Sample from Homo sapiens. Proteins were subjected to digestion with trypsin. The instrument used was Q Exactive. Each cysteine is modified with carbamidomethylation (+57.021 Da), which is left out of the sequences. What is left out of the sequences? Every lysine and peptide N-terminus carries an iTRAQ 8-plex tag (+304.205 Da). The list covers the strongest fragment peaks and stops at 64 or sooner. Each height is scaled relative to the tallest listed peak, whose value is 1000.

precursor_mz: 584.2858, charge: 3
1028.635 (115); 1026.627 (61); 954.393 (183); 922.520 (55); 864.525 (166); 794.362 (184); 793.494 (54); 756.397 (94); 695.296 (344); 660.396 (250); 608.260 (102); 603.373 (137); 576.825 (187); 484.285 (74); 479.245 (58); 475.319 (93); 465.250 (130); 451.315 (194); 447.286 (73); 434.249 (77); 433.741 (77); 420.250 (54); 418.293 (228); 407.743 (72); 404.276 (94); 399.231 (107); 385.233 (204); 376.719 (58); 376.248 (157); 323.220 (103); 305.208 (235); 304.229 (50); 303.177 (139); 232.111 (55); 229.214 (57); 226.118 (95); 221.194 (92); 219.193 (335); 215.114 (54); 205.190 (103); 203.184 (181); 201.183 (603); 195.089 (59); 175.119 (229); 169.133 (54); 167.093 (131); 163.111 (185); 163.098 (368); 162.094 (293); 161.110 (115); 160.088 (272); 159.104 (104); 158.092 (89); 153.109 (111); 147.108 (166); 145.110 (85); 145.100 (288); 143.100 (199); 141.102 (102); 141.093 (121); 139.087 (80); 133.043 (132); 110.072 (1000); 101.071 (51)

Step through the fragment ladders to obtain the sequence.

The precursor is at m/z 584.2858, its charge is 3+, and its neutral mass is 1749.836 Da.

With water plus a proton (19.018) as the starting point, the y ladder from the C-terminus reads:
y1 175.119: +156.101 = R
y ion 608.260: +433.141 = residues left unassigned
y ion 695.296: +87.036 = S
y ion 794.362: +99.066 = V
y ion 954.393: +160.031 = C(+57.02)
From the end of the y ladder to the whole peptide (MH+): 796.45 = residues left unassigned

b series, reading in from the N-terminus, initial value a proton (1.007):
b1 418.293: +417.286 = L/I with the terminal +304.21
b2 475.319: +57.026 = G
b3 603.373: +128.054 = Q
b4 660.396: +57.023 = G

The complement of y 954.393 lies 137.06 from b 660.396: H

These singly charged ions give only part of the sequence: LGQGHCVS<gap 433.141>R. Leu and Ile weigh the same, so both are written L.

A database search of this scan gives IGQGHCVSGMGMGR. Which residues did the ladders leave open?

- GMGMG: calculated 433.145, observed 433.141
Total: 1749.838 Da calculated, 1749.836 Da from the precursor.

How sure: confident
Marked peaks: 110.072 -> imm(H) | 695.296 -> y7+ | 660.396 -> b4+ | 175.119 -> y1+ | 418.293 -> b1+ | 794.362 -> y8+ | 954.393 -> y9+ | 603.373 -> b3+ | 133.043 -> imm(C(cam)) | 399.231 -> b5++ | 608.260 -> y6+ | 475.319 -> b2+ | 158.092 -> y1-NH3+ | 479.245 -> b6++ | 215.114 -> y2-NH3+ | 101.071 -> imm(Q)